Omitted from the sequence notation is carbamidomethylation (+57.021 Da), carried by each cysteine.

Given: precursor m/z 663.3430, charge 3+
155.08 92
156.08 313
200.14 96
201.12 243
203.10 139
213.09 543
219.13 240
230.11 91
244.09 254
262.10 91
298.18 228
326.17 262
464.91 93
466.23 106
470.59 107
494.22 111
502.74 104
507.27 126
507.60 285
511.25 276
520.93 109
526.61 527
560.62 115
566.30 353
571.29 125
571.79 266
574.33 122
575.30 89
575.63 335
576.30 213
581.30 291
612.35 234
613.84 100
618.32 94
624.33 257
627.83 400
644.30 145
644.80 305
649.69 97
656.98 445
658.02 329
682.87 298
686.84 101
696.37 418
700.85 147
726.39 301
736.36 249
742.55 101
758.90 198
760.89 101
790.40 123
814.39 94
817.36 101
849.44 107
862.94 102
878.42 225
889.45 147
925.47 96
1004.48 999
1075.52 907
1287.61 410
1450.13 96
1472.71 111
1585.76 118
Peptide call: INRLDNYDAPDIANIAIS, very high
Modified residues: none; Calculated monoisotopic mass: 1987.0011 Da; Precursor error: +3.1 ppm; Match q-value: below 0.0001; Precursor neutral mass: 1987.007 Da; Stretches of unproven order: I1-D5, P10-D11, I15-A16, I17-S18
Interpreted peaks: {"1004.48": "b8", "1075.52": "b9", "1287.61": "b11", "726.39": "b6", "511.25": "int. PDIAN", "326.17": "int. PDI", "624.33": "int. PDIANI", "736.36": "b13^2", "201.12": "y2-H2O", "219.13": "y2", "612.35": "b5", "889.45": "b7", "700.85": "b12^2", "644.30": "b11^2", "1585.76": "b14", "494.22": "b8-NH3^2", "502.74": "b8^2", "200.14": "a2"}

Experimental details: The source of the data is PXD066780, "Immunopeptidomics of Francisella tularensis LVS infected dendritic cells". A protease was not used on the sample before the peptides were measured. Data acquired on Q Exactive.